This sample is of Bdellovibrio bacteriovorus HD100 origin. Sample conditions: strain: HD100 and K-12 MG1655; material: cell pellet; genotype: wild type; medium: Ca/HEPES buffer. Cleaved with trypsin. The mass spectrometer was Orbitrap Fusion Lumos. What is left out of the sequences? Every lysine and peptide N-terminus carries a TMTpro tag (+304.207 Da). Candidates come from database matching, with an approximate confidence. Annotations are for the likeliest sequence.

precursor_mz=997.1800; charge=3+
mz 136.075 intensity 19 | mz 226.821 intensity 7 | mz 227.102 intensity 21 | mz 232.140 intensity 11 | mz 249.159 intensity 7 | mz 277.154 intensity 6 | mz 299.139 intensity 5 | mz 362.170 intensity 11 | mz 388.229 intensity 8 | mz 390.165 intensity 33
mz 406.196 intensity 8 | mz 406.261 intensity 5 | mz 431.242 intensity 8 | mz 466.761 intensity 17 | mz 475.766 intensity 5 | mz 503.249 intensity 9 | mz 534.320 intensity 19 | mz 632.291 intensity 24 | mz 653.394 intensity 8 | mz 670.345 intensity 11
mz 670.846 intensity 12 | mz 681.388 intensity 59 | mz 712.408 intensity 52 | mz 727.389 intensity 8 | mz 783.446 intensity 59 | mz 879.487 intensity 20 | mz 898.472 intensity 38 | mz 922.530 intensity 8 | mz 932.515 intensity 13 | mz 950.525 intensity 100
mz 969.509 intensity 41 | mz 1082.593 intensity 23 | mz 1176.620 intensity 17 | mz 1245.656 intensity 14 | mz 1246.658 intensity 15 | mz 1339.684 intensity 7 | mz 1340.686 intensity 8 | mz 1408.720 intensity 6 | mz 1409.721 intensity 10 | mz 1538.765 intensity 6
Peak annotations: y2 at 232.140, y4 at 388.229, y7 at 712.408, y8 at 783.446, y9 at 898.472, y10 at 969.509, y11 at 1082.593, y12 at 1245.656, y13 at 1408.720, b1 at 406.261, b2 at 534.320, b3 at 681.388, b5 at 879.487, b6 at 950.525, b8 at 1176.620, b9 at 1339.684, b6-H2O at 932.515, a3 at 653.394, a6 at 922.530, int. PE at 227.102, int. YL-CO at 249.159, int. YL at 277.154, int. PEY at 390.165, int. EYL at 406.196, int. PEYL at 503.249, int. PEYLE at 632.291, imm Y at 136.075, y12 isotope at 1246.658, b9 isotope at 1340.686, y13 isotope at 1409.721
Call: TQFPTAPEYLEYYLADAPVQGVGR (confident)
Mods: only the fixed ones
Bonds covered: 16 of 23
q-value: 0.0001
From protein: Putative signal peptide protein containing LysM motif (Bd2473, Q6MKC8)
Location: 278-301
Measured neutral mass: 2988.518 Da
Residues the ladder does not order: P4-T5, P7-E8, L10-E11, P18-Q20, G21-V22, G23-R24